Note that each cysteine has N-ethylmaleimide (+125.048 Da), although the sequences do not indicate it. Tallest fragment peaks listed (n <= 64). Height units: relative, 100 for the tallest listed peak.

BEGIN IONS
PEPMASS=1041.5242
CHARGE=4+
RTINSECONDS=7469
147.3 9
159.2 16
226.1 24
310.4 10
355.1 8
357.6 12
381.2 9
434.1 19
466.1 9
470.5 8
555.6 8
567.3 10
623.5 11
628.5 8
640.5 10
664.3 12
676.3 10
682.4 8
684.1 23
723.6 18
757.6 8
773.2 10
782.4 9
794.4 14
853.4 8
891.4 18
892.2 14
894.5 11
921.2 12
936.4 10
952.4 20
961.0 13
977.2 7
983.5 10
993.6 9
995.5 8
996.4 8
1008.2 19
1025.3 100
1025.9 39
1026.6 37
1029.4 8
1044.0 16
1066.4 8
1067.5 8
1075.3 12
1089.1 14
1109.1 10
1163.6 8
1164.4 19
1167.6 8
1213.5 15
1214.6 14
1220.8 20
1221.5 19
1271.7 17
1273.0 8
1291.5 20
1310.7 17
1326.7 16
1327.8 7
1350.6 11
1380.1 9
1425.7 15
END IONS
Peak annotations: [(147.3, "y1+"), (682.4, "y5+"), (1066.4, "y9+"), (1310.7, "y11+"), (1025.3, "y18++"), (470.5, "b5+"), (995.5, "b10+"), (664.3, "y5-H2O+"), (1350.6, "b13-NH3+"), (381.2, "b4-H2O+ or y3-NH3+"), (159.2, "immonium W")]
Sequence: TPEAAAQVVQWVSFADSDIVPPASTWVFPTLGIM[Oxidation]HHNK (60%); or something unlisted (40%)
Observed mass: 4162.068 Da

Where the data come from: The study's record names Homo sapiens and Mus musculus. The sample: extract: in-gel tryptic digest. The proteins underwent trypsin digestion. The measurements used Orbitrap Fusion Lumos as the mass spectrometer and HCD for fragmentation. Fragment tolerance: 0.5 m/z.